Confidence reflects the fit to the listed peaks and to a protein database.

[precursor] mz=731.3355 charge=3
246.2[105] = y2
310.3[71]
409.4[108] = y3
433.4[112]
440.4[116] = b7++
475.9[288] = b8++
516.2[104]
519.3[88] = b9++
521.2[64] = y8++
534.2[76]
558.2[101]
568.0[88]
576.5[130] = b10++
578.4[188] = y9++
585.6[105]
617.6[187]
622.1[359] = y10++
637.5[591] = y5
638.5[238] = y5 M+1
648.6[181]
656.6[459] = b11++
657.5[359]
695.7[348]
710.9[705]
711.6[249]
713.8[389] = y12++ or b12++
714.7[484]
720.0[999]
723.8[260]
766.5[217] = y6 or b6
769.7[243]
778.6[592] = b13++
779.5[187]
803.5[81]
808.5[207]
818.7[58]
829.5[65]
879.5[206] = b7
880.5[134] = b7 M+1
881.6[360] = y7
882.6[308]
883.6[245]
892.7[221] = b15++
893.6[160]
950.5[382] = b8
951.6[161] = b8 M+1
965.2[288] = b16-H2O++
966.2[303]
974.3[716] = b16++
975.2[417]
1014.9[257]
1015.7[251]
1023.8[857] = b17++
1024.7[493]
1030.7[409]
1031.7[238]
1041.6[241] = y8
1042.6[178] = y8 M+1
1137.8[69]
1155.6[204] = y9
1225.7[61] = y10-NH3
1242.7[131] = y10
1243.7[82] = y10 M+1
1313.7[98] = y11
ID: QAH[Carbamidomethyl]LC[Carbamidomethyl]VLASNC[Carbamidomethyl]DEPMYVK
Posterior probability: 40%
Other candidates: [Carbamidomethyl]-QAHLC[Carbamidomethyl]VLASNC[Carbamidomethyl]DEPMYVK, 15%
Neutral mass: 2190.985 Da

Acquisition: The study's record names Homo sapiens and Mus musculus. Polysome or detergent-resistant aggregate proteins precipitated with methanol-chloroform, reduced, alkylated and trypsin digested in urea. Peptides were separated by nanoLC on a C18 EASY-Spray column and analysed by data-dependent MS/MS on a Q Exactive Plus or Orbitrap Elite. Conditions of this sample: method: CID, ion trap MS/MS peak list (MaxQuant). The protein sample was treated with trypsin for digestion. Expect fragment mass errors of up to 0.5 m/z.